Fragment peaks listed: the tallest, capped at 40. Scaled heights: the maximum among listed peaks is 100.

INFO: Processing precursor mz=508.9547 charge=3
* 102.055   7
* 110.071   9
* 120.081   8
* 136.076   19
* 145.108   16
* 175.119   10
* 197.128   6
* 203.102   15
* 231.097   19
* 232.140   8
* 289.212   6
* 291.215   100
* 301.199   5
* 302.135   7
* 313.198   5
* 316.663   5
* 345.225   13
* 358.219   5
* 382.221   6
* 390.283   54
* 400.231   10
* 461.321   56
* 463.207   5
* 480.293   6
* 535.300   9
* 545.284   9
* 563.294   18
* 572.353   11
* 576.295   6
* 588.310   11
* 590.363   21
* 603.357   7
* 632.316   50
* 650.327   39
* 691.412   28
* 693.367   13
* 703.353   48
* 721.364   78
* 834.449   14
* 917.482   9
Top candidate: [iTRAQ4plex]-PASYSAITEAVK[iTRAQ4plex] (confident)
Modified residues: an iTRAQ 4-plex tag on the N-terminus and an iTRAQ 4-plex tag on K12; Calculated mass: 1523.8439 Da; Precursor mass error: -1.1 ppm; Cleavages seen: 10 of 11; Protein: Glyceraldehyde-3-phosphate dehydrogenase, testis-specific (Gapdhs, Q64467); Protein positions: 356-367; Species: Mus musculus; Neutral mass: 1523.842 Da
Identified fragments: {"102.055": "imm E", "136.076": "imm Y", "145.108": "whole tag", "203.102": "TE-28 internal", "231.097": "TE internal", "291.215": "y1", "302.135": "TEA internal", "313.198": "b2", "382.221": "b3-18", "390.283": "y2", "400.231": "b3", "461.321": "y3", "535.300": "a4", "545.284": "b4-18", "563.294": "b4", "572.353": "y4-18", "590.363": "y4", "632.316": "b5-18", "650.327": "b5", "691.412": "y5", "693.367": "a6", "703.353": "b6-18", "721.364": "b6", "834.449": "b7", "917.482": "b8-18"}

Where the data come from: The sample derives from Mus musculus. Sample details: material: sperm; itraq mix: Cmtm4 knockout and wild type. The digestion used trypsin. Data acquired on Q Exactive.